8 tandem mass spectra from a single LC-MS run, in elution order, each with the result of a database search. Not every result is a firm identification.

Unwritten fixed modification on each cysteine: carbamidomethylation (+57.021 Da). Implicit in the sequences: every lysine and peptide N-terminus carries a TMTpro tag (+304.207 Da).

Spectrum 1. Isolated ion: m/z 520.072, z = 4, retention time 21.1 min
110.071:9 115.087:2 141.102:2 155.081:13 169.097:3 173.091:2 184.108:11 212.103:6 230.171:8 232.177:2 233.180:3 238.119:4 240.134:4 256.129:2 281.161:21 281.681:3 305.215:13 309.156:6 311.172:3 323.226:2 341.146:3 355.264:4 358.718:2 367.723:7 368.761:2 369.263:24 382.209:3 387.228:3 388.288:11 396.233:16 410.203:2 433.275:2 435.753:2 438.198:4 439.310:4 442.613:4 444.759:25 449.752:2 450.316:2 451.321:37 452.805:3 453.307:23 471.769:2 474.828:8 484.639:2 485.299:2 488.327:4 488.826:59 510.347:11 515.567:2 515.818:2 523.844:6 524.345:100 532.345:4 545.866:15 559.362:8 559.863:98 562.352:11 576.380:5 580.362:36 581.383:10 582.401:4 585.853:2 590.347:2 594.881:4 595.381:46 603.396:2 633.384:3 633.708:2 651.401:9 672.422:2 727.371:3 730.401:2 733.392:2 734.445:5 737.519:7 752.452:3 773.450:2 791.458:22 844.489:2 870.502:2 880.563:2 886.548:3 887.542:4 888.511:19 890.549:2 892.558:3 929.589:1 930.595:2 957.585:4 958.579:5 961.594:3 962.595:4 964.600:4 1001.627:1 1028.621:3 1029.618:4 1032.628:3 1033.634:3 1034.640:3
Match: not identified
Neutral mass: 2076.259 Da

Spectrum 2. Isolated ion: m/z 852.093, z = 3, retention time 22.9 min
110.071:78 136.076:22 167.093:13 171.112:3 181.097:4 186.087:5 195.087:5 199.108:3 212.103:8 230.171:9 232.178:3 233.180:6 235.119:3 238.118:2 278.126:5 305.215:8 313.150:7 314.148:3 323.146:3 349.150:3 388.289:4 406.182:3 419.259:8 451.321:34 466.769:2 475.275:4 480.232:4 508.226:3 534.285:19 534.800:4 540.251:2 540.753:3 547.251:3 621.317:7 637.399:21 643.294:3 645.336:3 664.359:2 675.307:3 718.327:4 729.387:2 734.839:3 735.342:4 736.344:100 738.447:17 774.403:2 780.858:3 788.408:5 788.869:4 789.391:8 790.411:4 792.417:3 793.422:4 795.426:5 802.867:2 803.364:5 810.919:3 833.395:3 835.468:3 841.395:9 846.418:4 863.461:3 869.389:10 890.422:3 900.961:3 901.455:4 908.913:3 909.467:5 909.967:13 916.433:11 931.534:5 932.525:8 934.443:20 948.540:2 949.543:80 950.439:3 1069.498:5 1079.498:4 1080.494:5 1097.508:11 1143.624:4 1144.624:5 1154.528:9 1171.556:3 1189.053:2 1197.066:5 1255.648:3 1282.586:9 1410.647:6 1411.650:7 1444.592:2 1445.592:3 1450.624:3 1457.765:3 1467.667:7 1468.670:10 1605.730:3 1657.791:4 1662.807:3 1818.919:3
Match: NDSDPTYGQQGHPNTWK at M+1 0.65 / NDSDPTYGQQ[Deamidated]GHPNTWK 0.20 / something unlisted 0.15
Neutral mass: 2553.257 Da (M+1 peak)
Annotation, taking the likeliest candidate:
| m/z | ion |
|---|---|
| 110.071 | imm(H) |
| 136.076 | imm(Y) |
| 167.093 | int. GH-CO |
| 171.112 | int. PT-CO |
| 181.097 | int. PT-H2O |
| 186.087 | int. GQ |
| 195.087 | int. GH |
| 199.108 | int. PT |
| 212.103 | int. PN |
| 235.119 | int. HP |
| 305.215 | tag ion |
| 313.150 | int. PNT |
| 314.148 | int. GQQ |
| 323.146 | int. QGH |
| 349.150 | int. YGQ |
| 406.182 | int. GHPN |
| 419.259 | b1 |
| 451.321 | y1 |
| 475.275 | y5^2+ |
| 534.285 | b2 |
| 534.800 | y6-H2O^2+ |
| 547.251 | int. PTYGQ |
| 621.317 | b3 |
| 637.399 | y2 |
| 675.307 | int. PTYGQQ |
| 718.327 | b4-H2O |
| 736.344 | b4 |
| 738.447 | y3 |
| 802.867 | b12^2+ |
| 803.364 | b12^2+ isotope |
| 833.395 | b5 |
| 835.468 | y4-NH3 |
| 900.961 | y13-NH3^2+ |
| 901.455 | y13-NH3^2+ isotope |
| 909.467 | y13^2+ |
| 909.967 | y13^2+ isotope |
| 916.433 | b6-H2O |
| 931.534 | y5-H2O |
| 934.443 | b6 |
| 949.543 | y5 |
| 1079.498 | b7-H2O |
| 1080.494 | b7-H2O isotope |
| 1097.508 | b7 |
| 1143.624 | y7 |
| 1144.624 | y7 isotope |
| 1154.528 | b8 |
| 1282.586 | b9 |
| 1410.647 | b10 |
| 1411.650 | b10 isotope |
| 1467.667 | b11 |
| 1468.670 | b11 isotope |

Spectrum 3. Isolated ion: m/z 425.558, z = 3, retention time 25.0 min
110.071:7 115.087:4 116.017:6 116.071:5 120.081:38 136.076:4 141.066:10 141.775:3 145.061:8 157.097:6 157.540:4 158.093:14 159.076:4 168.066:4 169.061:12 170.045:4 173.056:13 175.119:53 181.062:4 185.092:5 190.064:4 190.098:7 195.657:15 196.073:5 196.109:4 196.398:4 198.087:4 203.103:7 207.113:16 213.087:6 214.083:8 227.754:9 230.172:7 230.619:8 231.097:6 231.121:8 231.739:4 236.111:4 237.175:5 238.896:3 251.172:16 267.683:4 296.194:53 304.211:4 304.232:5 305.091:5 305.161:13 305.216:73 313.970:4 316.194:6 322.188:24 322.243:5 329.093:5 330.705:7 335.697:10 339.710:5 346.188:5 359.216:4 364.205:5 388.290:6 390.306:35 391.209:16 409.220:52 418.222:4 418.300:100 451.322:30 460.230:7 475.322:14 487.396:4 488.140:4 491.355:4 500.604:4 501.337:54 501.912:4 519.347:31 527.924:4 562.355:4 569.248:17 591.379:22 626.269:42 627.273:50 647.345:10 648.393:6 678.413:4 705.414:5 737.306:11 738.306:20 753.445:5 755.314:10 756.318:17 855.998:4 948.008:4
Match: LTEGCSFR at M+1 0.99
Chemical formula: C48[13C]7H89N13[15N]2O17S
Theoretical neutral mass: 1272.6457 Da
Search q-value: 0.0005
Neutral mass: 1273.652 Da (M+1 peak)
Annotation:
| m/z | ion |
|---|---|
| 120.081 | imm(F) |
| 158.093 | y1-NH3 |
| 175.119 | y1 |
| 196.109 | y3-H2O^2+ |
| 203.103 | int. TE-CO |
| 213.087 | int. TE-H2O |
| 231.097 | int. TE |
| 305.091 | int. GCS |
| 305.161 | y2-NH3 |
| 305.216 | tag ion |
| 322.188 | y2 |
| 390.306 | a1 |
| 391.209 | y3-H2O |
| 409.220 | y3 |
| 418.300 | b1 |
| 491.355 | a2 |
| 501.337 | b2-H2O |
| 519.347 | b2 |
| 569.248 | y4 |
| 626.269 | y5 |
| 627.273 | y5 isotope |
| 648.393 | b3 |
| 705.414 | b4 |
| 737.306 | y6-H2O |
| 738.306 | y6-H2O isotope |
| 755.314 | y6 |
| 756.318 | y6 isotope |

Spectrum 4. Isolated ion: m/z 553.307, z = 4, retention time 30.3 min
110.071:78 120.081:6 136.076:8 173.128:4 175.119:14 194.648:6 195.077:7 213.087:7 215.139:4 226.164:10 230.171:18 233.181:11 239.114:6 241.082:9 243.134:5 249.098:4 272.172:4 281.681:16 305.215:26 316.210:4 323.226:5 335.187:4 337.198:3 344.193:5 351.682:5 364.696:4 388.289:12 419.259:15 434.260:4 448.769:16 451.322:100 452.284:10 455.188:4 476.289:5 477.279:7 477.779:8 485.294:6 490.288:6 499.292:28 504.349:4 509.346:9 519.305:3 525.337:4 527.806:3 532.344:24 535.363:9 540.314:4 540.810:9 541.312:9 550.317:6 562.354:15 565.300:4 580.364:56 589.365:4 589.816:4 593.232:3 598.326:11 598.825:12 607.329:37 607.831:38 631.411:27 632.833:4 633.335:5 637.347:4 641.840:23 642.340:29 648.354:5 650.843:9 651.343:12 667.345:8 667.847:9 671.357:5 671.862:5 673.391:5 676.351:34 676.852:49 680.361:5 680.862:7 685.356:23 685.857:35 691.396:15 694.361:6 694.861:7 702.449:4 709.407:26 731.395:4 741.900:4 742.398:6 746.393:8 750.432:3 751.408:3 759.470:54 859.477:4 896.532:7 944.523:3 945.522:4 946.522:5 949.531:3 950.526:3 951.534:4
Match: NIVQHTTDSSLEEK at M+1 0.99
Chemical formula: C82[13C]14H159N21[15N]4O33
Theoretical neutral mass: 2208.1883 Da
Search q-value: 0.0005
Neutral mass: 2209.199 Da (M+1 peak)
Annotation:
| m/z | ion |
|---|---|
| 110.071 | imm(H) |
| 215.139 | int. LE-CO |
| 226.164 | y1^2+ |
| 239.114 | int. HT |
| 243.134 | int. LE |
| 281.681 | y2-H2O^2+ |
| 305.215 | tag ion |
| 419.259 | b1 |
| 448.769 | b5^2+ |
| 451.322 | y1 |
| 455.188 | int. HTTD |
| 490.288 | b6-H2O^2+ |
| 499.292 | b6^2+ |
| 504.349 | a2 |
| 532.344 | b2 |
| 540.810 | b7-H2O^2+ |
| 541.312 | b7-H2O^2+ isotope |
| 562.354 | y2-H2O |
| 580.364 | y2 |
| 598.326 | b8-H2O^2+ |
| 598.825 | b8-H2O^2+ isotope |
| 607.329 | b8^2+ |
| 607.831 | b8^2+ isotope |
| 631.411 | b3 |
| 641.840 | b9-H2O^2+ |
| 642.340 | b9-H2O^2+ isotope |
| 650.843 | b9^2+ |
| 651.343 | b9^2+ isotope |
| 685.356 | b10-H2O^2+ |
| 685.857 | b10-H2O^2+ isotope |
| 691.396 | y3-H2O |
| 694.361 | b10^2+ |
| 694.861 | b10^2+ isotope |
| 709.407 | y3 |
| 741.900 | b11-H2O^2+ |
| 742.398 | b11-NH3^2+ |
| 759.470 | b4 |
| 896.532 | b5 |

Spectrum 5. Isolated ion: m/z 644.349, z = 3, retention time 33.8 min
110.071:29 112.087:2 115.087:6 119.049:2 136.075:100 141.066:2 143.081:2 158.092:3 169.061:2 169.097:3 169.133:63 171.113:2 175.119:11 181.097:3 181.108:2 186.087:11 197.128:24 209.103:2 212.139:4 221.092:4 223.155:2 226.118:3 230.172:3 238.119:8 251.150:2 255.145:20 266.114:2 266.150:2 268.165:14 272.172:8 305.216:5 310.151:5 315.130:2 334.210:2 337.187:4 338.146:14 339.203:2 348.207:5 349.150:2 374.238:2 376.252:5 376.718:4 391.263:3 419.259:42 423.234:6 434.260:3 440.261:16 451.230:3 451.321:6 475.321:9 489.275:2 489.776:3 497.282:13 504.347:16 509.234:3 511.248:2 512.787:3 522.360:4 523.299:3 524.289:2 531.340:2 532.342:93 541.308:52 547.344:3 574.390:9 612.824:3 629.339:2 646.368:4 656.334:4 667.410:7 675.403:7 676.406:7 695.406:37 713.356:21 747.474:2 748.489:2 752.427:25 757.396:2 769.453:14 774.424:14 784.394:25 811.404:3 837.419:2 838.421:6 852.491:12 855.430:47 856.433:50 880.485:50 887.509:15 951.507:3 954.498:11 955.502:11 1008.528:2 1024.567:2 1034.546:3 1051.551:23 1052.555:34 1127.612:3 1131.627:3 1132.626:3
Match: NLYGQPVAAGDTPAPR 0.99
Chemical formula: C79[13C]7H136N22[15N]2O26
Theoretical neutral mass: 1930.0233 Da
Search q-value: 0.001
Neutral mass: 1930.025 Da
Annotation:
| m/z | ion |
|---|---|
| 112.087 | imm(R-NH3) |
| 115.087 | int. AA-CO |
| 136.075 | imm(Y) |
| 143.081 | int. AA |
| 158.092 | y1-NH3 |
| 169.097 | int. PA |
| 169.133 | int. PV-CO |
| 171.113 | int. VA |
| 175.119 | y1 |
| 186.087 | int. GQ |
| 197.128 | int. PV |
| 221.092 | int. YG |
| 226.118 | int. QP |
| 255.145 | y2-NH3 |
| 266.150 | int. PAP |
| 268.165 | int. PVA |
| 272.172 | y2 |
| 305.216 | tag ion |
| 315.130 | int. AAGD |
| 339.203 | int. PVAA |
| 349.150 | int. YGQ |
| 391.263 | a1 |
| 419.259 | b1 |
| 423.234 | y4-NH3 |
| 440.261 | y4 |
| 504.347 | a2 |
| 511.248 | int. PVAAGD |
| 523.299 | y5-H2O |
| 532.342 | b2 |
| 541.308 | y5 |
| 656.334 | y6 |
| 667.410 | a3 |
| 695.406 | b3 |
| 713.356 | y7 |
| 752.427 | b4 |
| 784.394 | y8 |
| 837.419 | y9-H2O |
| 852.491 | a5 |
| 855.430 | y9 |
| 856.433 | y9 isotope |
| 880.485 | b5 |
| 954.498 | y10 |
| 955.502 | y10 isotope |
| 1051.551 | y11 |

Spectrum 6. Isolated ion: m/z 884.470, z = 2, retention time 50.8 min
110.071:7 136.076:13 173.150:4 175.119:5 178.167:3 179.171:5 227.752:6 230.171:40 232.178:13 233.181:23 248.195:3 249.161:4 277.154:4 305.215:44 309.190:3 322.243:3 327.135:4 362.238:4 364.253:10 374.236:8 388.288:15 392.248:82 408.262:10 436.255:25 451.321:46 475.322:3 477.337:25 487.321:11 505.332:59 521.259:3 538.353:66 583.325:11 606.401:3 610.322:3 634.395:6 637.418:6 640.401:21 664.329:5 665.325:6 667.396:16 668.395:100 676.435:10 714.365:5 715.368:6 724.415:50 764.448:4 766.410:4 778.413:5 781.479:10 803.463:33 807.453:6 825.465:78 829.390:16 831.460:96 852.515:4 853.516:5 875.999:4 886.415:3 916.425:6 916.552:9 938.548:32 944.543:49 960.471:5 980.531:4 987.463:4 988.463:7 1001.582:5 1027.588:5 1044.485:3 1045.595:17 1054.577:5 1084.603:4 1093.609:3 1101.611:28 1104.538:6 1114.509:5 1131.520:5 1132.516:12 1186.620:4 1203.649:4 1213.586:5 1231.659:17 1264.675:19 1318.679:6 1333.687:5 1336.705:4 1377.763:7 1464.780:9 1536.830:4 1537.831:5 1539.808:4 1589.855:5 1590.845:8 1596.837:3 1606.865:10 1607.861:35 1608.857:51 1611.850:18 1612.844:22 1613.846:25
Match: MFMDSAGSVSK 0.90
Chemical formula: C64[13C]14H128N14[15N]4O23S2
Theoretical neutral mass: 1766.9192 Da
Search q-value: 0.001
Neutral mass: 1766.925 Da
Annotation:
| m/z | ion |
|---|---|
| 305.215 | tag ion |
| 408.262 | a1 |
| 436.255 | b1 |
| 451.321 | y1 |
| 538.353 | y2 |
| 583.325 | b2 |
| 637.418 | y3 |
| 714.365 | b3 |
| 764.448 | y5-NH3 |
| 781.479 | y5 |
| 829.390 | b4 |
| 852.515 | y6 |
| 916.425 | b5 |
| 987.463 | b6 |
| 1044.485 | b7 |
| 1054.577 | y8 |
| 1131.520 | b8 |

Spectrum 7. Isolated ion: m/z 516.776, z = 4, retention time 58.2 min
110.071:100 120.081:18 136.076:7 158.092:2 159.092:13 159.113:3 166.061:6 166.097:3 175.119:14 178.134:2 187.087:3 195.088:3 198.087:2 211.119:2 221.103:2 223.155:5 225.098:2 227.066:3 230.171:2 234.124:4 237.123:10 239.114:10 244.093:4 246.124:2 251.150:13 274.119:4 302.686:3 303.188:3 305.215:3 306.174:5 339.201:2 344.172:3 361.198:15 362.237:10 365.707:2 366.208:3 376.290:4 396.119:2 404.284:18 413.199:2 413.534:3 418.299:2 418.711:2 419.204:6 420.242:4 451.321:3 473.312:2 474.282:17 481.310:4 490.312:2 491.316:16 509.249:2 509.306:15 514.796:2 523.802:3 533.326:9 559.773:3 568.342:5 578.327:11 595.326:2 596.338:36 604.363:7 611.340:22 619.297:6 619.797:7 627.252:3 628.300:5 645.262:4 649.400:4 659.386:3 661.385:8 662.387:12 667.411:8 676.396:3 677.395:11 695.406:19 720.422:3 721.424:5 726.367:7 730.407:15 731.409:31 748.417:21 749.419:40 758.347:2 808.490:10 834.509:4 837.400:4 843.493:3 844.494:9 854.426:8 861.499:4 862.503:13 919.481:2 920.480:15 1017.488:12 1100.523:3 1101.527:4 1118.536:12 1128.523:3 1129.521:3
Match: GFSVLHTYQDHLWR at M+1 0.99
Chemical formula: C90[13C]7H140N24[15N]2O24
Theoretical neutral mass: 2062.0709 Da
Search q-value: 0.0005
Neutral mass: 2063.075 Da (M+1 peak)
Annotation:
| m/z | ion |
|---|---|
| 110.071 | imm(H) |
| 120.081 | imm(F) |
| 136.076 | imm(Y) |
| 158.092 | y1-NH3 |
| 159.092 | imm(W) |
| 175.119 | y1 |
| 211.119 | int. HT-CO |
| 221.103 | int. HT-H2O |
| 223.155 | int. LH-CO |
| 239.114 | int. HT |
| 244.093 | int. QD |
| 251.150 | int. LH |
| 305.215 | tag ion |
| 306.174 | y4^2+ |
| 344.172 | y2-NH3 |
| 361.198 | y2 |
| 362.237 | b1 |
| 418.711 | y6-H2O^2+ |
| 419.204 | y9^3+ |
| 474.282 | y3 |
| 481.310 | a2 |
| 509.249 | y7^2+ |
| 509.306 | b2 |
| 514.796 | b7-H2O^2+ |
| 523.802 | b7^2+ |
| 559.773 | y8^2+ |
| 568.342 | a3 |
| 578.327 | b3-H2O |
| 596.338 | b3 |
| 611.340 | y4 |
| 619.297 | y9-H2O^2+ |
| 619.797 | y9-H2O^2+ isotope |
| 628.300 | y9^2+ |
| 667.411 | a4 |
| 677.395 | b4-H2O |
| 695.406 | b4 |
| 726.367 | y5 |
| 808.490 | b5 |
| 837.400 | y6-NH3 |
| 854.426 | y6 |
| 1017.488 | y7 |
| 1100.523 | y8-H2O |
| 1101.527 | y8-H2O isotope |
| 1118.536 | y8 |

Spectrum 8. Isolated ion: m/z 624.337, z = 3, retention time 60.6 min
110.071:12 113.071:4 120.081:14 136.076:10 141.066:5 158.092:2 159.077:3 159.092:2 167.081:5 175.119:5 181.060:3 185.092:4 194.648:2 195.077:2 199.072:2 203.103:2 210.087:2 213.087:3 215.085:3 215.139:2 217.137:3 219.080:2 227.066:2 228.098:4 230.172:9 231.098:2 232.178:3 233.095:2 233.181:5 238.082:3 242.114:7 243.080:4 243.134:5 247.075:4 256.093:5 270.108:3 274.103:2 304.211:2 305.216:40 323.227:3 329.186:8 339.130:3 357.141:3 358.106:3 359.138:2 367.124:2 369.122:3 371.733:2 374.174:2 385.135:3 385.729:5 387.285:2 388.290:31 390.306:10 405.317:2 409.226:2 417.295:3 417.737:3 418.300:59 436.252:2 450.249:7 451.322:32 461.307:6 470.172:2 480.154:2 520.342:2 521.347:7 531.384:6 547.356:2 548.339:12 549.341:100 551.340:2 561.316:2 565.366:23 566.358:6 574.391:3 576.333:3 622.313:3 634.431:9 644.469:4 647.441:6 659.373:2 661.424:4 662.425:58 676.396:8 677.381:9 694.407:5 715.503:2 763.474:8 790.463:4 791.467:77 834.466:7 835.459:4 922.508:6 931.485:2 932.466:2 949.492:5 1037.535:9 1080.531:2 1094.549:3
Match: LMIEMDGT[Dehydrated]ENK 0.90
Chemical formula: C68[13C]14H137N15[15N]4O25S2
Theoretical neutral mass: 1869.9826 Da
Neutral mass: 1869.989 Da
Annotation:
| m/z | ion |
|---|---|
| 113.071 | int. GT[Dehydrated]-CO |
| 141.066 | int. GT[Dehydrated] |
| 185.092 | int. T[Dehydrated]E-CO |
| 195.077 | int. T[Dehydrated]E-H2O |
| 213.087 | int. T[Dehydrated]E |
| 215.139 | int. IE-CO |
| 219.080 | int. MD-CO |
| 238.082 | int. DGT[Dehydrated]-H2O |
| 243.134 | int. IE |
| 247.075 | int. MD |
| 256.093 | int. DGT[Dehydrated] |
| 270.108 | int. GT[Dehydrated]E |
| 305.216 | tag ion |
| 374.174 | int. MIE |
| 385.135 | int. DGT[Dehydrated]E |
| 390.306 | a1 |
| 409.226 | y5-NH3^2+ |
| 417.737 | y5^2+ |
| 418.300 | b1 |
| 451.322 | y1 |
| 521.347 | a2 |
| 547.356 | y2-H2O |
| 548.339 | y2-NH3 |
| 549.341 | b2 |
| 565.366 | y2 |
| 634.431 | a3 |
| 662.425 | b3 |
| 676.396 | y3-H2O |
| 677.381 | y3-NH3 |
| 694.407 | y3 |
| 763.474 | a4 |
| 791.467 | b4 |
| 834.466 | y5 |
| 922.508 | b5 |
| 931.485 | y6-H2O |
| 932.466 | y6-NH3 |
| 949.492 | y6 |
| 1037.535 | b6 |
| 1080.531 | y7 |
| 1094.549 | b7 |

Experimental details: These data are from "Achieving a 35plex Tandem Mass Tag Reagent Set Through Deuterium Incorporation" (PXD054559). The biological source of the sample is Homo sapiens. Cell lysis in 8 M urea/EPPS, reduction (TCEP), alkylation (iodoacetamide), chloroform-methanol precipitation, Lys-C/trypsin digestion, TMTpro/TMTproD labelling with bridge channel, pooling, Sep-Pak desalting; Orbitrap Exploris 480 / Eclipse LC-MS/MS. Conditions of this sample: material: cells. The protease used was trypsin. Tandem mass spectra were obtained by HCD.